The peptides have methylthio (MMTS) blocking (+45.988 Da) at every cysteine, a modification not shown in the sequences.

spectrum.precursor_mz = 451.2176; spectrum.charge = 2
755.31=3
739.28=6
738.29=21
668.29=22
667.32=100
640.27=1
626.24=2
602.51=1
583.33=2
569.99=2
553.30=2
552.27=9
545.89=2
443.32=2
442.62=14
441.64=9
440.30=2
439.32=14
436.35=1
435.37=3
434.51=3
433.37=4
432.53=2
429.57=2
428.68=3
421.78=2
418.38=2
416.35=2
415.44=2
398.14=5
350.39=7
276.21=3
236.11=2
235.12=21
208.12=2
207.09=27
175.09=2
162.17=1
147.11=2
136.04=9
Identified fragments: 147.11 -> y(1), 207.09 -> a(2), 235.12 -> b(2), 276.21 -> y(2), 439.32 -> y(3), 440.30 -> y(3) 13C, 552.27 -> y(4), 553.30 -> y(4) 13C, 626.24 -> b(5), 667.32 -> y(5), 668.29 -> y(5) 13C, 738.29 -> y(6), 739.28 -> y(6) 13C, 755.31 -> b(6)
Top candidate: YADLYEK - near certain
Modified residues: none; Calculated monoisotopic mass: 900.4229 Da; Precursor mass error: -2.5 ppm; Share of listed intensity explained: 74%; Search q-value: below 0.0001

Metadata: This one is from Bemisia tabaci. Experimental condition: material: whole adult insects; medium: cotton seedlings. The protein sample was treated with trypsin for digestion. Data were collected on LTQ Orbitrap Velos. Fragments were measured at unit resolution, so match them within 0.5 m/z.